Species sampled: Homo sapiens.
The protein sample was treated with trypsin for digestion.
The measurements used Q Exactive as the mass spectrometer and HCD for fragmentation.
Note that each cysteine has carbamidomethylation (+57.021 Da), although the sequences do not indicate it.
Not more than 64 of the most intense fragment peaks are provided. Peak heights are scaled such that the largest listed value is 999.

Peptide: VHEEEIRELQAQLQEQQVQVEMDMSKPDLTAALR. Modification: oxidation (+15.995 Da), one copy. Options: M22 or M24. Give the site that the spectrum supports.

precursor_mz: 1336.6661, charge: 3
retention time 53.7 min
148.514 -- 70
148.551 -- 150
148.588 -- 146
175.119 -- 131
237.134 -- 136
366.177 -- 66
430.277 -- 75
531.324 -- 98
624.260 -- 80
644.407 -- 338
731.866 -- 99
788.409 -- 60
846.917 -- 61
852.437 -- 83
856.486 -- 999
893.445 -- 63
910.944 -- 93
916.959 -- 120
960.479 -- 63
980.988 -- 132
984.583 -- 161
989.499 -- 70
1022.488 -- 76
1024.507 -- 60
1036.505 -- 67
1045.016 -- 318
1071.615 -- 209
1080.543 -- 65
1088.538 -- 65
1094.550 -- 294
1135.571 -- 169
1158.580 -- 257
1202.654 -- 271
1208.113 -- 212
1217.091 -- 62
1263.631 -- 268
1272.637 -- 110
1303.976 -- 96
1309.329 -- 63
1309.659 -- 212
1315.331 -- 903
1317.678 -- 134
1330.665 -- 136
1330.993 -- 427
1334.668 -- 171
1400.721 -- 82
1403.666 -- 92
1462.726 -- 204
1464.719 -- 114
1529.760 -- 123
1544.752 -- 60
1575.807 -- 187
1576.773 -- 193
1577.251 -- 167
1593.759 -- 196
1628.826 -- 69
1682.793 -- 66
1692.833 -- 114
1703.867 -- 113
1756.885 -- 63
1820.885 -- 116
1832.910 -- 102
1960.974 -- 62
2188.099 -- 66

The signal assigned to y11 at 1202.654, y12 at 1317.678 and b23^2 at 1403.666 is compatible with M22 and not with M24. The site turns out to be M22: VHEEEIRELQAQLQEQQVQVEM(ox)DMSKPDLTAALR.

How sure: confident
Explained peaks: y1 at 175.119, b2 at 237.134, b3 at 366.177, y4 at 430.277, y5 at 531.324, b5 at 624.260, y6 at 644.407, b12^2 at 731.866, b13^2 at 788.409, y15^2 at 846.917, b14^2 at 852.437, y8 at 856.486, b7 at 893.445, y16^2 at 910.944, b15^2 at 916.959, y17^2 at 960.479, b16^2 at 980.988, y9 at 984.583, b8 at 1022.488, y18^2 at 1024.507, b17-17^2 at 1036.505, b17^2 at 1045.016, y10 at 1071.615, y19^2 at 1088.538, b18^2 at 1094.550, b9 at 1135.571, b19^2 at 1158.580, y11 at 1202.654, b20^2 at 1208.113, y21^2 at 1217.091, b10 at 1263.631, b21^2 at 1272.637, parent-64^3 at 1315.331, y12 at 1317.678, parent-18^3 at 1330.665, parent-17^3 at 1330.993, b11 at 1334.668, y13-64 at 1400.721, b23^2 at 1403.666, b12 at 1462.726, y13 at 1464.719, y14-64 at 1529.760, b13 at 1575.807, y14 at 1593.759, y15-64 at 1628.826, b28^2 at 1682.793, y15 at 1692.833, b14 at 1703.867, y16-64 at 1756.885, y16 at 1820.885, b15 at 1832.910, b16 at 1960.974, b18 at 2188.099